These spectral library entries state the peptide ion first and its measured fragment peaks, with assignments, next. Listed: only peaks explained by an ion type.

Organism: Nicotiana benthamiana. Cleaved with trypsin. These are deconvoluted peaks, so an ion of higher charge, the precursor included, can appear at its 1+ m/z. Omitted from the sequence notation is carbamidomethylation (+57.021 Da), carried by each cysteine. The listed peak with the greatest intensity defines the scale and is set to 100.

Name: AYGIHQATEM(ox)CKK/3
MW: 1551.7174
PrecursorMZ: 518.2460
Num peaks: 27
110.072 22 imm(H)
129.102 18 y1-H2O
130.086 5 y1-NH3
136.076 96 imm(Y)
147.113 9 y1
207.113 100 a2
235.108 13 b2
251.150 3 internal IH
266.125 9 internal HQ
289.133 5 internal CK
292.129 7 b3
308.172 16 internal GIH
436.230 7 internal GIHQ
582.273 4 y4
711.316 3 y5
748.367 3 y6-CH4SO
812.365 7 y6
819.403 10 y7-CH4SO
883.402 17 y7
947.462 3 y8-CH4SO
994.435 4 y8-NH3
1011.460 11 y8
1084.521 5 y9-CH4SO
1148.519 11 y9
1254.626 6 y11-CH4SO
1318.624 20 y11
1481.685 7 y12
Certainty: near certain, 99%

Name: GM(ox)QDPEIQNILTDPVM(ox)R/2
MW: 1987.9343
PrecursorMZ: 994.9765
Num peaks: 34
101.071 6 imm(Q)
175.119 10 y1
205.064 25 b2
227.103 10 internal PE
244.093 17 internal QD
322.154 6 y2
333.122 7 b3
340.187 9 internal PEI
342.130 6 internal DPE
384.151 12 b4-CH4SO
448.150 23 b4
454.278 42 y4-CH4SO
468.246 7 internal PEIQ
518.276 100 y4
633.303 19 y5
670.352 6 y6-CH4SO
674.245 10 b6
695.373 10 internal PEIQNI
723.332 7 b7-CH4SO
734.351 28 y6
783.437 18 y7-CH4SO
787.330 26 b7
847.435 50 y7
915.388 8 b8
960.518 12 y8
1010.564 12 y9-CH4SO
1074.562 24 y9
1138.622 16 y10-CH4SO
1142.514 8 b10
1202.621 32 y10
1251.707 6 y11-CH4SO
1315.705 11 y11
1477.802 20 y13-CH4SO
1541.801 41 y13
Certainty: near certain, 99%

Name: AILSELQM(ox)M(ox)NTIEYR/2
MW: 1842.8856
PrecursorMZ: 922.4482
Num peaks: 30
136.076 15 imm(Y)
157.134 65 a2
175.119 40 y1
185.129 100 b2
201.123 16 internal LS
217.082 15 internal SE
298.212 34 b3
312.155 23 internal LSE-H2O
330.166 27 internal LSE
338.182 85 y2
367.234 12 b4-H2O
385.244 15 b4
467.225 94 y3
496.277 32 b5-H2O
514.287 24 b5
580.309 33 y4
681.357 22 y5
795.400 31 y6
878.437 49 y7-CH4SO
942.435 35 y7
1025.473 42 y8-CH4SO
1089.472 48 y8
1153.531 46 y9-CH4SO
1200.505 12 y9-NH3
1217.528 48 y9
1266.615 28 y10-CH4SO
1330.612 32 y10
1395.657 11 y11-CH4SO
1482.690 20 y12-CH4SO
1546.686 16 y12
Certainty: near certain, 99%

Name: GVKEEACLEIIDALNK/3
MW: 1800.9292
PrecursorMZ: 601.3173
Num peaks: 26
102.055 28 imm(E)
129.102 70 a2
133.043 26 imm(C(cam))
147.113 12 y1
199.181 25 internal II-CO
215.139 15 internal LE-CO
227.175 9 internal II
243.134 16 internal LE
244.129 8 y2-NH3
261.156 38 y2
300.155 26 internal IDA
374.240 10 y3
413.237 15 internal IIDA
445.277 29 y4
543.278 11 b5
560.304 80 y5
614.314 23 b6
673.388 100 y6
774.346 53 b7
786.472 73 y7
887.430 21 b8
897.503 11 y8-H2O
915.514 41 y8
1016.472 41 b9
1028.600 10 y9
1129.556 9 b10
Certainty: near certain, 99%